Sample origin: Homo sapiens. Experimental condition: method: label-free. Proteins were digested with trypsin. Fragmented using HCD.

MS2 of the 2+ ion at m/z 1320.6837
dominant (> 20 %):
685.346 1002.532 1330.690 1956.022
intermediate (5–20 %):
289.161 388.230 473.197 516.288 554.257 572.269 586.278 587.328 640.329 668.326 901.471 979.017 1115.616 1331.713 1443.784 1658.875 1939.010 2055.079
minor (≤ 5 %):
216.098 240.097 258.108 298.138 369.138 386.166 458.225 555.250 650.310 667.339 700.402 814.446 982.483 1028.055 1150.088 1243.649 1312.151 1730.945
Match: ISQEQVPEASQLSQLTSNLAQVNR (confidence 0.99)
Modifications: none | Formula: C110H186N34O41 | Monoisotopic mass: 2639.3515 Da | Taxon: Homo sapiens | Residues the ladder does not order: I1-E4, P7-A9, S10-Q11, S13-Q14, N23-R24
Ion assignments: 216.10: internal SQ, 240.10: internal QE-18, 258.11: internal QE, 289.16: y2, 298.14: internal PEA, 386.17: internal QEQ, 388.23: y3, 458.23: b4, 473.20: internal SQEQ, 516.29: y4, 586.28: b5, 587.33: y5, 667.34: b6-18, 668.33: b6-17, 685.35: b6, 700.40: y6, 814.45: y7, 901.47: y8, 982.48: b9, 1002.53: y9, 1028.06: y19^2, 1115.62: y10, 1312.15: prec-17^2, 1330.69: y12, 1443.78: y13, 1658.88: y15, 1939.01: y18-17, 1956.02: y18, 2055.08: y19